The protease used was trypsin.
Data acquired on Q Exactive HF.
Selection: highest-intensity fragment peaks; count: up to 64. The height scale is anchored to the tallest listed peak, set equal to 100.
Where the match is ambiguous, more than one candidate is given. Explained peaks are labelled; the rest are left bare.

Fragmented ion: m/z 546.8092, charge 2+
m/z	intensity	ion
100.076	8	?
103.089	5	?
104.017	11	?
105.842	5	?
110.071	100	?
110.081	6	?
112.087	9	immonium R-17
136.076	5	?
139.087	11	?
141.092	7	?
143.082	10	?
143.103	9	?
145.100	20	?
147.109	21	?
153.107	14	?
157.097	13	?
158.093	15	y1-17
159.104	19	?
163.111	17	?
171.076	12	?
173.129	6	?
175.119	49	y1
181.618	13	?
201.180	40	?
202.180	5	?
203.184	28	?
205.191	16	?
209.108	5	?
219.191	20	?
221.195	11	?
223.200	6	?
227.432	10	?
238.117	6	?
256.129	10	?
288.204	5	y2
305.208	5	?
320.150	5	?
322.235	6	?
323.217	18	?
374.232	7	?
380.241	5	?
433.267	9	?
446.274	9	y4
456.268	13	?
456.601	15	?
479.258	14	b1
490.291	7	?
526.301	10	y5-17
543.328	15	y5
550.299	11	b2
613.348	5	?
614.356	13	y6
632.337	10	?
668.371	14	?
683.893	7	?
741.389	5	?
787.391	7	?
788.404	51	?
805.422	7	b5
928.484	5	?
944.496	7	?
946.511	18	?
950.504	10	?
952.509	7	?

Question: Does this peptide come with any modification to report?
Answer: Yes. Reportable: an iTRAQ 8-plex tag on the N-terminus and propionamide on C1.

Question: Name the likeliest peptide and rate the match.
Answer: [iTRAQ8plex]-C[Propionamide]APASIR
Reliability: 90%

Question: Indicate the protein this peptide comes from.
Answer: Alkylglycerone-phosphate synthase (A0A8C2QTX6), residues 413 to 419 (other genes whose proteins hold it: 2).

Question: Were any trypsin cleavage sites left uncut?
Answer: It has none.

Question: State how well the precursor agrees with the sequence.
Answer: Expected m/z 546.8105; deviation -2.4 ppm.

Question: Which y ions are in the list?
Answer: y1, y2, y4, y5 and y6.